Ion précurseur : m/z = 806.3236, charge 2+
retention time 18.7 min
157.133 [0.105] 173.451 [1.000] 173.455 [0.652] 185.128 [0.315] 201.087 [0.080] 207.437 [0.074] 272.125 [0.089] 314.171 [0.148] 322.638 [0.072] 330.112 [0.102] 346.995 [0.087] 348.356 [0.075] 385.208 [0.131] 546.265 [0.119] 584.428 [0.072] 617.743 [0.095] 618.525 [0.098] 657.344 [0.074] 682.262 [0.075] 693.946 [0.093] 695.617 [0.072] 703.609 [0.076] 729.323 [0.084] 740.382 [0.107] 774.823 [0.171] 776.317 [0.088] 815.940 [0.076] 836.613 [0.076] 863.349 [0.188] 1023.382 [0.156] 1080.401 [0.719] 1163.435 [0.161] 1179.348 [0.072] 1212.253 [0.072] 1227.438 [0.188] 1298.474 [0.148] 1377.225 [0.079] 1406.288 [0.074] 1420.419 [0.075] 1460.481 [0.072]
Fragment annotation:
* 157.133 = a2
* 185.128 = b2
* 272.125 = internal AEA
* 314.171 = b3
* 385.208 = b4
* 546.265 = y4
* 776.317 = y6
* 863.349 = y7
* 1023.382 = y8
* 1080.401 = y9
* 1163.435 = y10-CH4SO
* 1227.438 = y10
* 1298.474 = y11
Call: IAEAM(+15.99)GC(+57.02)SDDEQNR (99%)
Calculated mass: 1610.6301 Da
Mass error: +1.6 ppm
Explained intensity: 41%
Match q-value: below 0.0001
Protein match: HD/GGDEF regulatory protein (SMUL_1350, A0AA86ANB7)
Taxon: Sulfurospirillum multivorans
Measured neutral mass: 1610.633 Da

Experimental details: Species in the dataset: Sulfurospirillum multivorans and Sulfurospirillum cavolei NBRC 109482. The sample: material: cells; extract: crude extract, short SDS gel cleanup. The protease used was trypsin. Note that the data were acquired on Orbitrap Fusion with HCD fragmentation.